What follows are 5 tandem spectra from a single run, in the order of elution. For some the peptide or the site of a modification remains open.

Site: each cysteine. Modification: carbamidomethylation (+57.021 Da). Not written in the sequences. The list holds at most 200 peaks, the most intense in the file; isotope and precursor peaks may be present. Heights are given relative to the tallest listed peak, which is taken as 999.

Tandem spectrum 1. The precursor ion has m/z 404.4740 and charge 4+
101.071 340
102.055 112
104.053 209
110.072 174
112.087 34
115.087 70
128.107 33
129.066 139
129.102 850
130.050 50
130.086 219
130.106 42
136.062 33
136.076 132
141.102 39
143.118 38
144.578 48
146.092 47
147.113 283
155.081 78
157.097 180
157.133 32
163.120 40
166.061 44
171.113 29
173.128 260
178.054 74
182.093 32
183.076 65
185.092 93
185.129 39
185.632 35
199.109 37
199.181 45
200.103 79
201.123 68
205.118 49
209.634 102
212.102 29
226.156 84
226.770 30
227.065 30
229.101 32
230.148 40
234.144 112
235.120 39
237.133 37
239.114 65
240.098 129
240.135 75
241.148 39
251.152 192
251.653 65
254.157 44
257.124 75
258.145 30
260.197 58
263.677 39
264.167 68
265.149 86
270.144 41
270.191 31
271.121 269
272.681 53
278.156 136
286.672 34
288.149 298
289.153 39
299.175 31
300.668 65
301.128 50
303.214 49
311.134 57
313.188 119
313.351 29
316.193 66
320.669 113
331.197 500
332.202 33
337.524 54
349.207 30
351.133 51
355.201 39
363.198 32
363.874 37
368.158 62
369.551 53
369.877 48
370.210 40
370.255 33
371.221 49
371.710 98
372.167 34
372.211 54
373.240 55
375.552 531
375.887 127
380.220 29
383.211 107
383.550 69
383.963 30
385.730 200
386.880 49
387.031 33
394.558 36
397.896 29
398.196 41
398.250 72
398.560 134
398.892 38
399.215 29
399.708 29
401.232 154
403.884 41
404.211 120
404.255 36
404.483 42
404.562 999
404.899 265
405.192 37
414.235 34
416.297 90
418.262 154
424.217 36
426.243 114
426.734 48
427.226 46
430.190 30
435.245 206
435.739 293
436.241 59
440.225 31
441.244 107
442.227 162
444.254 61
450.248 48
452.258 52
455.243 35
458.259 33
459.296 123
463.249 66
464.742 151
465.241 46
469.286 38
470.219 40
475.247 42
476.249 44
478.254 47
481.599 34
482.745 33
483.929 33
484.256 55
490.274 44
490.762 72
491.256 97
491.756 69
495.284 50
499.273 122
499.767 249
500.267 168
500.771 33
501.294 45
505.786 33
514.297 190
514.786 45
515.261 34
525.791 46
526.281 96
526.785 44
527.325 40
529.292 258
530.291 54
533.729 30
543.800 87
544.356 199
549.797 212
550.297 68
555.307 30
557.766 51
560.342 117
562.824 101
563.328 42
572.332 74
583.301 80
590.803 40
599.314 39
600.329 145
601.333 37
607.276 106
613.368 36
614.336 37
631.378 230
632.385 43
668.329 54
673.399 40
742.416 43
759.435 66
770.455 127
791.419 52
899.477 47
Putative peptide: MRIQAQQQATKPSK
Estimated probability: 99%
PTMs: none
Intensity explained: 40%
Specificity: one end was not made by the enzyme
Peak assignments: 101.071 is imm Q; 104.053 is imm M; 112.087 is imm R-NH3; 129.102 is y(1)-H2O; 130.086 is y(1)-NH3; 130.106 is y(1)-H2O 13C; 136.062 is b(2)-NH3(2+); 144.578 is b(2)(2+); 147.113 is y(1); 157.097 is y(3)-H2O(2+); 201.123 is b(3)(2+); 230.148 is y(4)(2+); 234.144 is y(2); 265.149 is b(4)(2+); 271.121 is b(2)-NH3; 288.149 is b(2); 289.153 is b(2) 13C; 300.668 is b(5)(2+); 313.188 is y(3)-H2O; 316.193 is y(6)(2+); 331.197 is y(3); 332.202 is y(3) 13C; 371.221 is y(7)-H2O(2+); 371.710 is y(7)-NH3(2+); 372.211 is y(7)-NH3(2+) 13C; 373.240 is a(3); 380.220 is y(7)(2+); 398.250 is int(RIQ); 401.232 is b(3); 414.235 is int(TKPS); 435.245 is y(8)-H2O(2+); 435.739 is y(8)-NH3(2+); 436.241 is y(8)-NH3(2+) 13C; 441.244 is int(IQAQ); 444.254 is y(8)(2+); 459.296 is y(4); 469.286 is int(RIQA); 495.284 is y(13)(3+); 499.273 is y(9)-H2O(2+); 499.767 is y(9)-NH3(2+); 500.267 is y(9)-NH3(2+) 13C; 500.771 is y(9)-NH3(2+) 13C2; 501.294 is a(4); 529.292 is b(4); 530.291 is b(4) 13C; 543.800 is y(10)(2+); 560.342 is y(5); 572.332 is a(5); 583.301 is b(5)-NH3; 599.314 is y(11)-NH3(2+); 600.329 is b(5); 601.333 is b(5) 13C; 613.368 is y(6)-H2O; 631.378 is y(6); 632.385 is y(6) 13C; 742.416 is y(13)(2+); 759.435 is y(7)

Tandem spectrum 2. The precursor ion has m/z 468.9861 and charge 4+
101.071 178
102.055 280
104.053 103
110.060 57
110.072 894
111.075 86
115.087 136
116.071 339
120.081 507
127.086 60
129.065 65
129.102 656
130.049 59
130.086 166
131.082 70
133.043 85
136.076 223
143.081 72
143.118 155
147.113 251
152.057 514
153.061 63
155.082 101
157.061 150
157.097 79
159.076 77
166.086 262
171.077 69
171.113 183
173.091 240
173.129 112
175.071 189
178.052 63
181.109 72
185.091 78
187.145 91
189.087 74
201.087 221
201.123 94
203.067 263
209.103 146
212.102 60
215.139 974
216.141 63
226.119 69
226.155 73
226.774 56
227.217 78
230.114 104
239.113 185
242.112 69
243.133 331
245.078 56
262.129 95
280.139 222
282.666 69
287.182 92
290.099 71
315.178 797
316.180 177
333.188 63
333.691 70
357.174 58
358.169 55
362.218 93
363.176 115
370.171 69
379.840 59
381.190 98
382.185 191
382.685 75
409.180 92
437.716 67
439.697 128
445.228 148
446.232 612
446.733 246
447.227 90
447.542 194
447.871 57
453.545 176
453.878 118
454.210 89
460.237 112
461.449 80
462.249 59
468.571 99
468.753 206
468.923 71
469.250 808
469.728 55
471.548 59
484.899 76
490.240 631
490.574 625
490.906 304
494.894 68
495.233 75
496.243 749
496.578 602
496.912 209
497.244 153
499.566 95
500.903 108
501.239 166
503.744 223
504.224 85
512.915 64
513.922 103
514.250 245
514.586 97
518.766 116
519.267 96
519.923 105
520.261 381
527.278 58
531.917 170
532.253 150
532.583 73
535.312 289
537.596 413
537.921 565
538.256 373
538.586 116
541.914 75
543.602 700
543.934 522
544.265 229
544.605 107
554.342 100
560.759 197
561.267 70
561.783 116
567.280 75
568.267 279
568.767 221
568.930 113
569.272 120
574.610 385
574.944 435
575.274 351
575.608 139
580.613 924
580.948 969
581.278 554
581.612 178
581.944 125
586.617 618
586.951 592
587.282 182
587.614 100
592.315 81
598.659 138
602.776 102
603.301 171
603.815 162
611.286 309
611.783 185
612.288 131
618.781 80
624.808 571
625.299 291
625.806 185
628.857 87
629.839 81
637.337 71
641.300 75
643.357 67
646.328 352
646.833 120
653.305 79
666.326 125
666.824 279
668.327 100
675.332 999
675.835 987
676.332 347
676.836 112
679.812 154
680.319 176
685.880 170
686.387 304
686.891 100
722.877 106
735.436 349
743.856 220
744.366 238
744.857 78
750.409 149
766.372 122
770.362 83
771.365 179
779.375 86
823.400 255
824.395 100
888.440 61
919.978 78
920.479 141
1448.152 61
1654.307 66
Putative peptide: LEAAHTLEDCASRNRK with an M+2 precursor
Estimated probability: 99%
PTMs: only the fixed ones
Intensity explained: 39%
Peak assignments: 102.055 is imm E; 110.072 is imm H; 111.075 is imm H 13C; 129.102 is y(1)-H2O; 130.086 is y(1)-NH3; 133.043 is imm C(cam); 147.113 is y(1); 215.139 is a(2); 216.141 is a(2) 13C; 243.133 is b(2); 280.139 is int(AAH); 287.182 is y(4)(2+); 315.178 is int(ASR); 316.180 is int(ASR) 13C; 381.190 is int(AAHT); 409.180 is int(EAAH); 437.716 is y(7)-NH3(2+); 446.232 is y(7)(2+); 446.733 is y(7)(2+) 13C; 495.233 is y(8)-NH3(2+); 496.243 is y(12)(3+); 496.578 is y(12)(3+) 13C; 496.912 is y(12)(3+) 13C2; 497.244 is y(12)(3+) 13C3; 503.744 is y(8)(2+); 519.923 is y(13)(3+); 520.261 is y(13)(3+) 13C; 543.602 is y(14)(3+); 543.934 is y(14)(3+) 13C; 544.265 is y(14)(3+) 13C2; 568.267 is y(9)(2+); 568.767 is y(9)(2+) 13C; 569.272 is y(9)(2+) 13C2; 586.617 is y(15)(3+); 586.951 is y(15)(3+) 13C; 587.282 is y(15)(3+) 13C2; 587.614 is y(15)(3+) 13C3; 624.808 is y(10)(2+); 643.357 is y(5)-NH3; 666.326 is y(11)-H2O(2+); 666.824 is y(11)-NH3(2+); 675.332 is y(11)(2+); 675.835 is y(11)(2+) 13C; 676.332 is y(11)(2+) 13C2; 676.836 is y(11)(2+) 13C3; 743.856 is y(12)(2+); 779.375 is y(13)(2+)

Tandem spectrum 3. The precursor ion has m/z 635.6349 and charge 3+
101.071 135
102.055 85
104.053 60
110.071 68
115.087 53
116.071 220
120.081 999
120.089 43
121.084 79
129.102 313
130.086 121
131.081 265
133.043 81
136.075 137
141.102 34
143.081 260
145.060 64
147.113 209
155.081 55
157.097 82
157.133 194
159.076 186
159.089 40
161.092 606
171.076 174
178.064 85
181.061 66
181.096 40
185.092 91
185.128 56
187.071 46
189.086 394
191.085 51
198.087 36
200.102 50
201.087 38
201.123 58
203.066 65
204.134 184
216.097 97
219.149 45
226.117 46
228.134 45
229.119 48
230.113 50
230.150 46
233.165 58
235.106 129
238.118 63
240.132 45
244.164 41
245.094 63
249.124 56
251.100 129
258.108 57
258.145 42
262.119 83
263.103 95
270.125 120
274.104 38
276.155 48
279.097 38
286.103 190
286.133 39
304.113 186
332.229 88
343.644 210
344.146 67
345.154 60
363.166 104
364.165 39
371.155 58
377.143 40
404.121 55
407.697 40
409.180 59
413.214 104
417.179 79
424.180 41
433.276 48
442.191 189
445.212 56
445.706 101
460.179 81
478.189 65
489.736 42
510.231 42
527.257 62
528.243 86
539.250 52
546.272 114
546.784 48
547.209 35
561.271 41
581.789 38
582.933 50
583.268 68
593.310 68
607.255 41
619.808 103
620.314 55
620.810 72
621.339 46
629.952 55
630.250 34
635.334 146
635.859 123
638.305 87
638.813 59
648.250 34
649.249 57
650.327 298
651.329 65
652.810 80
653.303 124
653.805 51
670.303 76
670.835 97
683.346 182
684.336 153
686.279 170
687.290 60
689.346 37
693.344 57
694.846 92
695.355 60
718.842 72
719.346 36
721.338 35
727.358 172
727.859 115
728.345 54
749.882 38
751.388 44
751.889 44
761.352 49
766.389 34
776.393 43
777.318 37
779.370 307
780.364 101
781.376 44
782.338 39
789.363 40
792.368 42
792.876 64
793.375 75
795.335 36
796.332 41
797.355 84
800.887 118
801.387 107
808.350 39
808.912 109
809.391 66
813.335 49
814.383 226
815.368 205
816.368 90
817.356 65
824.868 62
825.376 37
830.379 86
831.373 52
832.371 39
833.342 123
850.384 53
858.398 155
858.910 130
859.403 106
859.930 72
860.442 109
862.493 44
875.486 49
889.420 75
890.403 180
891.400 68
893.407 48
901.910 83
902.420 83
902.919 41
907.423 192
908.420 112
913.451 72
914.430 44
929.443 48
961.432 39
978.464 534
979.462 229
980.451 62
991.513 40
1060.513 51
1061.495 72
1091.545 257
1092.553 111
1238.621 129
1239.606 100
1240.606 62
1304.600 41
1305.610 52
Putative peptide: TSDFNTFLAQEGCTKGK with an M+1 precursor
Estimated probability: 99%
PTMs: only the fixed ones
Intensity explained: 53%
Peak assignments: 101.071 is imm Q; 102.055 is imm E; 120.081 is imm F; 121.084 is imm F 13C; 129.102 is y(1)-H2O; 130.086 is y(1)-NH3; 133.043 is imm C(cam); 147.113 is y(1); 157.133 is int(LA-CO); 159.076 is int(EG-CO); 161.092 is a(2); 171.076 is b(2)-H2O; 185.128 is int(LA); 187.071 is int(EG); 189.086 is b(2); 198.087 is int(NT-H2O); 200.102 is int(AQ); 203.066 is int(SD); 204.134 is y(2); 216.097 is int(NT); 230.113 is int(QE-CO); 230.150 is int(TK); 235.106 is int(DF-CO); 249.124 is int(TF); 258.108 is int(QE); 262.119 is int(FN); 263.103 is int(DF); 286.103 is b(3)-H2O; 304.113 is b(3); 332.229 is y(3); 345.154 is int(FNT-H2O); 363.166 is int(FNT); 377.143 is int(DFN); 433.276 is y(4); 445.212 is y(8)-H2O(2+); 445.706 is y(8)-NH3(2+); 478.189 is int(DFNT); 489.736 is y(9)(2+); 510.231 is int(FNTF); 546.272 is y(10)(2+); 547.209 is b(5)-H2O; 593.310 is y(5); 619.808 is y(11)(2+); 620.314 is y(11)(2+) 13C; 620.810 is y(11)(2+) 13C2; 648.250 is b(6)-H2O; 649.249 is b(6)-NH3; 650.327 is y(6); 651.329 is y(6) 13C; 718.842 is y(13)-NH3(2+); 719.346 is y(13)-NH3(2+) 13C; 727.358 is y(13)(2+); 727.859 is y(13)(2+) 13C; 761.352 is y(7)-H2O; 779.370 is y(7); 792.368 is y(14)-NH3(2+); 792.876 is y(14)-NH3(2+) 13C; 793.375 is y(14)-NH3(2+) 13C2; 795.335 is b(7)-H2O; 796.332 is b(7)-H2O 13C; 800.887 is y(14)(2+); 801.387 is y(14)(2+) 13C; 813.335 is b(7); 858.398 is y(15)(2+); 889.420 is y(8)-H2O; 890.403 is y(8)-NH3; 891.400 is y(8)-NH3 13C; 893.407 is y(16)-NH3(2+); 901.910 is y(16)(2+); 902.420 is y(16)(2+) 13C; 902.919 is y(16)(2+) 13C2; 907.423 is y(8); 908.420 is y(8) 13C; 961.432 is y(9)-NH3; 978.464 is y(9); 979.462 is y(9) 13C; 1091.545 is y(10); 1092.553 is y(10) 13C; 1238.621 is y(11)

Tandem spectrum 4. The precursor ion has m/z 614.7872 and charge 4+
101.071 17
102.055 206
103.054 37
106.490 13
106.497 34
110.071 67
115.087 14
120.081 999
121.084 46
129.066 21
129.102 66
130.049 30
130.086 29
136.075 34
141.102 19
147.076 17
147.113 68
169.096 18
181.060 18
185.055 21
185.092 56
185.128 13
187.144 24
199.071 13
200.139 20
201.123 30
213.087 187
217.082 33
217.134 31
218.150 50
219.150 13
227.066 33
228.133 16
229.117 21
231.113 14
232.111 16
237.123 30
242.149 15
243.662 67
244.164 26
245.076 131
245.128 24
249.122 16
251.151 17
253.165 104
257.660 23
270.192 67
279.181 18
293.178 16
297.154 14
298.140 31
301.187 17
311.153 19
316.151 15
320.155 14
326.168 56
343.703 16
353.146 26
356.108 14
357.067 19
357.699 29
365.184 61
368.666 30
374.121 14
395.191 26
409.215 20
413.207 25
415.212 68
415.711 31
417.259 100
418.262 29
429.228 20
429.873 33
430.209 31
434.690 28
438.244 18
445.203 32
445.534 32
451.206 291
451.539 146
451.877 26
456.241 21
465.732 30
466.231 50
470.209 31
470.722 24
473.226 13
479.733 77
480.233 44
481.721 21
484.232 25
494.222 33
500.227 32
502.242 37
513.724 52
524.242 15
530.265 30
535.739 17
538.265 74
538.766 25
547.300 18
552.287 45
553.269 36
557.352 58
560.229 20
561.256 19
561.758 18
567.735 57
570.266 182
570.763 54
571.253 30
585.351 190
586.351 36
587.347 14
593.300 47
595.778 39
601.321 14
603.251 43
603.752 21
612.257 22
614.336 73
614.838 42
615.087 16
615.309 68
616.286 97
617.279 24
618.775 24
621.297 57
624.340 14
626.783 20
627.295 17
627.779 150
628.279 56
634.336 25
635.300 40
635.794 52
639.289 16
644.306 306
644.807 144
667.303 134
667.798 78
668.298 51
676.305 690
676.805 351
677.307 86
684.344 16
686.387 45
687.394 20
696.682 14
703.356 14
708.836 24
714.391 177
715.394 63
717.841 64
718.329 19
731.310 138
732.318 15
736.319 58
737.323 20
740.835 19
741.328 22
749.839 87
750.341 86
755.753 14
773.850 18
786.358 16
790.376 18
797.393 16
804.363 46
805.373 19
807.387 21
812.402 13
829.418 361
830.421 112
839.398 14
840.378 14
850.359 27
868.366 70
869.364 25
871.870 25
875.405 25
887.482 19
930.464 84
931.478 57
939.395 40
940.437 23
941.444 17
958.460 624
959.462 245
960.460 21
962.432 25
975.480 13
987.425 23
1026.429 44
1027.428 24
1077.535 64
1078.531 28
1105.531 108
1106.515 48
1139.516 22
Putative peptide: LRFPAEDEFPDLSAHNN(deam)HM(ox)AK
Estimated probability: 70%
Could also be: LRFPAEDEFPDLSAHN(deam)NHM(ox)AK, probability 30%
The peaks do not settle the modification site.
Peak assignments under the best match: 102.055 is imm E; 110.071 is imm H; 120.081 is imm F; 121.084 is imm F 13C; 129.102 is y(1)-H2O; 130.086 is y(1)-NH3; 141.102 is int(PA-CO); 147.113 is y(1); 169.096 is int(PA); 185.092 is int(PD-CO); 200.139 is y(2)-H2O; 201.123 is y(2)-NH3; 213.087 is int(PD); 217.082 is int(ED-CO); 217.134 is int(FP-CO); 218.150 is y(2); 227.066 is int(ED-H2O); 229.117 is int(DL); 245.076 is int(ED); 245.128 is int(FP); 253.165 is b(2)-NH3; 257.660 is b(4)(2+); 270.192 is b(2); 293.178 is b(5)(2+); 298.140 is int(PAE); 301.187 is y(3)-CH4SO; 316.151 is int(DLS); 326.168 is int(PDL); 356.108 is int(EDE-H2O); 357.699 is b(6)(2+); 365.184 is y(3); 374.121 is int(EDE); 409.215 is int(LSAH); 415.212 is b(7)(2+); 415.711 is b(7)(2+) 13C; 417.259 is b(3); 418.262 is b(3) 13C; 434.690 is y(7)(2+); 438.244 is y(4)-CH4SO; 451.206 is y(12)(3+); 451.539 is y(12)(3+) 13C; 451.877 is y(12)(3+) 13C2; 470.209 is y(8)(2+); 470.722 is b(8)-H2O(2+); 479.733 is b(8)(2+); 480.233 is b(8)(2+) 13C; 481.721 is y(9)-CH4SO(2+); 484.232 is y(4)-H2O; 500.227 is y(13)(3+); 502.242 is y(4); 513.724 is y(9)(2+); 538.265 is y(10)-CH4SO(2+); 538.766 is y(10)-CH4SO(2+) 13C; 553.269 is b(9)(2+); 557.352 is a(5); 561.256 is y(10)-H2O(2+); 561.758 is y(10)-H2O(2+) 13C; 570.266 is y(10)(2+); 570.763 is y(10)(2+) 13C; 585.351 is b(5); 586.351 is b(5) 13C; 595.778 is y(11)-CH4SO(2+); 618.775 is y(11)-H2O(2+); 621.297 is int(PDLSAH); 627.779 is y(11)(2+); 628.279 is y(11)(2+) 13C; 644.306 is y(12)-CH4SO(2+); 644.807 is y(12)-CH4SO(2+) 13C; 667.303 is y(12)-H2O(2+); 676.305 is y(12)(2+); 676.805 is y(12)(2+) 13C; 677.307 is y(12)(2+) 13C2; 714.391 is b(6); 715.394 is b(6) 13C; 717.841 is y(13)-CH4SO(2+); 731.310 is y(6); 732.318 is y(6) 13C; 740.835 is y(13)-H2O(2+); 741.328 is y(13)-NH3(2+); 749.839 is y(13)(2+); 750.341 is y(13)(2+) 13C; 812.402 is b(7)-NH3; 829.418 is b(7); 830.421 is b(7) 13C; 868.366 is y(7); 869.364 is y(7) 13C; 871.870 is y(15)(2+); 875.405 is y(8)-CH4SO; 930.464 is a(8); 940.437 is b(8)-H2O; 941.444 is b(8)-H2O 13C; 958.460 is b(8); 959.462 is b(8) 13C; 960.460 is b(8) 13C2; 1026.429 is y(9); 1027.428 is y(9) 13C; 1077.535 is a(9); 1078.531 is a(9) 13C; 1105.531 is b(9); 1139.516 is y(10)

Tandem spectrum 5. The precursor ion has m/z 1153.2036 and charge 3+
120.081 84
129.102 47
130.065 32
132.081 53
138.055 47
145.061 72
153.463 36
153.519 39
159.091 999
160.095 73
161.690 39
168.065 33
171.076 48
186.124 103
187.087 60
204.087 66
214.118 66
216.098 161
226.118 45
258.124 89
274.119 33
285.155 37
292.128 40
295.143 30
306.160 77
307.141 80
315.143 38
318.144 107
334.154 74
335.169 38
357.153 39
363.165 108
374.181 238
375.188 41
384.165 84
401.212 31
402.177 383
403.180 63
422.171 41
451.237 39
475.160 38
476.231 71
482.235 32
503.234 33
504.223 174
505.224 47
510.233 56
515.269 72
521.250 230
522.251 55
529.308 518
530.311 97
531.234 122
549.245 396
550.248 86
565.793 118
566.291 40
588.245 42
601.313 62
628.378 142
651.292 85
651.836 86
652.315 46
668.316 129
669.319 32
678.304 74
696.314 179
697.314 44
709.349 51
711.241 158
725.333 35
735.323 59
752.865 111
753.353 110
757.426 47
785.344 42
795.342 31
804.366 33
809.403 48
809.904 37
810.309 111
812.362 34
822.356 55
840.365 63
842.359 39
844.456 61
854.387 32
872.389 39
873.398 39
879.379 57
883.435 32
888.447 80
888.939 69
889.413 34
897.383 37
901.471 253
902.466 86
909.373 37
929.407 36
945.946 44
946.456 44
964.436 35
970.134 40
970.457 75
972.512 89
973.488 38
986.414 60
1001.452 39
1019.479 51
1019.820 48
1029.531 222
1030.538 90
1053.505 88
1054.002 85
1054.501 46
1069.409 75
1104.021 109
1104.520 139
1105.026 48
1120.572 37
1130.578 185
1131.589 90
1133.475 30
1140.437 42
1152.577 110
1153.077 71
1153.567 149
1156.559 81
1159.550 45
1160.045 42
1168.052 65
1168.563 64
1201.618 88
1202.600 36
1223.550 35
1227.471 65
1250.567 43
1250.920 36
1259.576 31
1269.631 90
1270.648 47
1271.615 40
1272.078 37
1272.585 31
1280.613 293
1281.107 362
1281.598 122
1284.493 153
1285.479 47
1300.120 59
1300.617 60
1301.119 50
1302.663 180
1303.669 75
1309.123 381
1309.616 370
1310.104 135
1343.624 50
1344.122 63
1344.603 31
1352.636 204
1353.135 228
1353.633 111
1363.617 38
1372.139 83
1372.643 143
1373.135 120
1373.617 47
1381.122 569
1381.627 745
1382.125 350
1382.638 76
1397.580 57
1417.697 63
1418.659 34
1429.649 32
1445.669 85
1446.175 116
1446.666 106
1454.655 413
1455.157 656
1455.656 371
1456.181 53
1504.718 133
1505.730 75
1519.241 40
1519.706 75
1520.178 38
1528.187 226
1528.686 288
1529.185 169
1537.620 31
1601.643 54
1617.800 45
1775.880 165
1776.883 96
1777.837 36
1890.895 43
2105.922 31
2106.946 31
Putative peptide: SGAWFFGSGPQQTSQDGTLSDTATGAGSEVPREK with an M+1 precursor
Estimated probability: 99%
PTMs: none
Intensity explained: 56%
Peak assignments: 120.081 is imm F; 129.102 is y(1)-H2O; 145.061 is b(2); 159.091 is imm W; 160.095 is imm W 13C; 216.098 is b(3); 226.118 is int(PQ); 258.124 is int(AW); 274.119 is int(FGS-H2O); 292.128 is int(FGS); 295.143 is int(FF); 306.160 is int(WF-CO); 315.143 is int(GAW); 334.154 is int(WF); 374.181 is a(4); 375.188 is a(4) 13C; 384.165 is b(4)-H2O; 402.177 is b(4); 403.180 is b(4) 13C; 451.237 is y(8)(2+); 515.269 is y(10)(2+); 521.250 is a(5); 522.251 is a(5) 13C; 529.308 is y(4); 530.311 is y(4) 13C; 531.234 is b(5)-H2O; 549.245 is b(5); 550.248 is b(5) 13C; 565.793 is y(11)(2+); 566.291 is y(11)(2+) 13C; 601.313 is y(12)(2+); 628.378 is y(5); 651.836 is y(13)(2+); 668.316 is a(6); 669.319 is a(6) 13C; 678.304 is b(6)-H2O; 696.314 is b(6); 697.314 is b(6) 13C; 709.349 is y(14)(2+); 735.323 is b(7)-H2O; 752.865 is y(15)(2+); 757.426 is y(6); 809.403 is y(16)(2+); 809.904 is y(16)(2+) 13C; 822.356 is b(8)-H2O; 840.365 is b(8); 844.456 is y(7); 879.379 is b(9)-H2O; 888.447 is y(18)(2+); 897.383 is b(9); 901.471 is y(8); 945.946 is y(19)(2+); 946.456 is y(19)(2+) 13C; 972.512 is y(9); 1029.531 is y(10); 1030.538 is y(10) 13C; 1053.505 is y(21)(2+); 1054.002 is y(21)(2+) 13C; 1054.501 is y(21)(2+) 13C2; 1104.021 is y(22)(2+); 1104.520 is y(22)(2+) 13C; 1105.026 is y(22)(2+) 13C2; 1130.578 is y(11); 1131.589 is y(11) 13C; 1159.550 is y(23)-NH3(2+); 1160.045 is y(23)-NH3(2+) 13C; 1168.052 is y(23)(2+); 1168.563 is y(23)(2+) 13C; 1201.618 is y(12); 1250.567 is b(12); 1271.615 is y(25)-H2O(2+); 1280.613 is y(25)(2+); 1281.107 is y(25)(2+) 13C; 1300.120 is y(26)-H2O(2+); 1300.617 is y(26)-H2O(2+) 13C; 1301.119 is y(26)-H2O(2+) 13C2; 1302.663 is y(13); 1303.669 is y(13) 13C; 1309.123 is y(26)(2+); 1309.616 is y(26)(2+) 13C; 1343.624 is y(27)-H2O(2+); 1344.122 is y(27)-H2O(2+) 13C; 1352.636 is y(27)(2+); 1353.135 is y(27)(2+) 13C; 1353.633 is y(27)(2+) 13C2; 1372.139 is y(28)-H2O(2+); 1372.643 is y(28)-H2O(2+) 13C; 1373.135 is y(28)-H2O(2+) 13C2; 1417.697 is y(14); 1445.669 is y(29)-H2O(2+); 1446.175 is y(29)-H2O(2+) 13C; 1446.666 is y(29)-H2O(2+) 13C2; 1504.718 is y(15); 1505.730 is y(15) 13C; 1519.706 is y(30)-NH3(2+); 1617.800 is y(16); 1775.880 is y(18); 1776.883 is y(18) 13C; 1890.895 is y(19)

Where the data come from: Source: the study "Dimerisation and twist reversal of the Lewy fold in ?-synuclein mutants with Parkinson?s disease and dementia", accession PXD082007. This one is from Homo sapiens. Conditions of this sample: material: brain; extract: sarkosyl-insoluble fraction; method: label-free LC-MS/MS, Q Exactive Plus. Proteins were proteolysed with trypsin. MS2 fragmentation method: HCD.